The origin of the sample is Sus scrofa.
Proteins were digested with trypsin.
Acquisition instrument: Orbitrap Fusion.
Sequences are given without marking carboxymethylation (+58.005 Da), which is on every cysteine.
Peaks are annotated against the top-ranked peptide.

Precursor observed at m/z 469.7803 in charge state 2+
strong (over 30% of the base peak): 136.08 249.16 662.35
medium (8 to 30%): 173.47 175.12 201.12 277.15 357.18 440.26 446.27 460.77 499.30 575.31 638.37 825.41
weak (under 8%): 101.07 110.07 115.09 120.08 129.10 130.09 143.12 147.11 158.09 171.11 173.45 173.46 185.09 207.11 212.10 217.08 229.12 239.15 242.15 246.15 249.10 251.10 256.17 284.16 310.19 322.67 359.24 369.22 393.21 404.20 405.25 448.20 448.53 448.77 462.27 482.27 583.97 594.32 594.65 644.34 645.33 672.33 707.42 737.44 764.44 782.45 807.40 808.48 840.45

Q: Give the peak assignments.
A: y1 +R (175.12), y5 (499.30), b2 +[Acetyl]-AA (185.09), b3 +V (284.16), b4 +R (440.26), b7 +PGL (707.42), b8 +G (764.44), y1-NH3 (158.09), y5-NH3 (482.27), y6-NH3 (638.37), y7-NH3 (737.44), y7-NH3^2 (369.22), y8-NH3 (808.48), a3 (256.17), precursor-H2O^2 (460.77)

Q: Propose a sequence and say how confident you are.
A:
1) [Acetyl]-AAVRPGLGR: 99%

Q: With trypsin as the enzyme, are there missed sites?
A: Zero.

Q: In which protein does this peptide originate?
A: Chloride channel protein 2 (CLCN2, A0A8D0QEI7), residues 123 to 131; it is shared, with other genes numbering 4.

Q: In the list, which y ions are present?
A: y1 and y5.